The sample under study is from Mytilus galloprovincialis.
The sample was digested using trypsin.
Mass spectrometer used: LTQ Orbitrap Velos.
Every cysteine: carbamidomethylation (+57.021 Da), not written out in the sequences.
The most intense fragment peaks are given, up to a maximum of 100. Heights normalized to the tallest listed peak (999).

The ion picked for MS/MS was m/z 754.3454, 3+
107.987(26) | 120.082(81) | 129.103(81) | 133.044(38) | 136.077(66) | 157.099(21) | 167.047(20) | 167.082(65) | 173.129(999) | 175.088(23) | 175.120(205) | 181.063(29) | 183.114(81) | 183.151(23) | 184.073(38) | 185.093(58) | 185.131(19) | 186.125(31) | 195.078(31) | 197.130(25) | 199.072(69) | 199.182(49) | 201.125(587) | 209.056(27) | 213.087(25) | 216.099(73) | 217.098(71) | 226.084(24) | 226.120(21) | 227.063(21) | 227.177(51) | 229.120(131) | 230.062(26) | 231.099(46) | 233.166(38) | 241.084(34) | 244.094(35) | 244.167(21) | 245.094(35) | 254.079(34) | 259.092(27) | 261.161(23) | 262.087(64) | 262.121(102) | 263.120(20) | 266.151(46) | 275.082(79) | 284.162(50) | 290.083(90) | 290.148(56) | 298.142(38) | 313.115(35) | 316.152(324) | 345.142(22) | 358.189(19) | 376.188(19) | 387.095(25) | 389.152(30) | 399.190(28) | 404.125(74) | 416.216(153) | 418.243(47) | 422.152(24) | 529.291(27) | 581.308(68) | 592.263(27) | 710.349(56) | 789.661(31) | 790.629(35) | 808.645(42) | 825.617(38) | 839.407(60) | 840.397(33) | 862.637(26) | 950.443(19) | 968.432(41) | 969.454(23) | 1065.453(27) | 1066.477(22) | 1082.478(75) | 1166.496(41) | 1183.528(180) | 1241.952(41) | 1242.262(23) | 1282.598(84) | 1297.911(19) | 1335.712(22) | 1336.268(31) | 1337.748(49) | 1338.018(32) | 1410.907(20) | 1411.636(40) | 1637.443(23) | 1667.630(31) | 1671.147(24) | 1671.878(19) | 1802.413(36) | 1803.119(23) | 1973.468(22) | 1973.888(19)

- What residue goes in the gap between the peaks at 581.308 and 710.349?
  Peak-to-peak difference 129.041; matches glutamate (E), residue mass 129.043.

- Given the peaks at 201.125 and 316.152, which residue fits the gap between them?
  A residue mass of 115.027, that of aspartate (D), matches the observed gap of 115.027.

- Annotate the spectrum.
  - y1 +R, 175.120
- y2 +D, 290.148
- y3 +K, 418.243
- y4 +Y, 581.308
- y5 +E, 710.349
- y7 +EE, 968.432
- y8 +N, 1082.478
- y9 +T, 1183.528
- y9^2+, 592.263
- y10 +V, 1282.598
- y11 +E, 1411.636
- b2 +SL, 201.125
- b3 +D, 316.152
- y8-17, 1065.453
- y9-17, 1166.496
- b2-18, 183.114
- b3-18, 298.142
- a2, 173.129
- internal TN, 216.099
- internal NE-18, 226.084
- internal LD, 229.120
- internal EE-28, 231.099
- internal LF-28, 233.166
- internal EE-18, 241.084
- internal NE, 244.094
- internal EE, 259.092
- internal LF, 261.161
- internal CE-28, 262.087
- internal FN, 262.121
- internal NC, 275.082
- internal CE, 290.083
- internal TNE, 345.142
- internal DLF, 376.188
- internal CEV, 389.152
- internal NCE, 404.125
- internal FNC, 422.152
- imm. F, 120.082
- imm. C(cam), 133.044
- imm. Y, 136.077

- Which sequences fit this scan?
  SLDLFNCEVTNEEEYKDR [99%]

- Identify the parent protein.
  Acidic leucine-rich nuclear phosphoprotein 32 family member A/C/D (MGAL_10B035615, A0A8B6EAG8), residues 26 to 43.

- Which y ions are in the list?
  y1, y2, y3, y4, y5, y7, y8, y9, y10 and y11.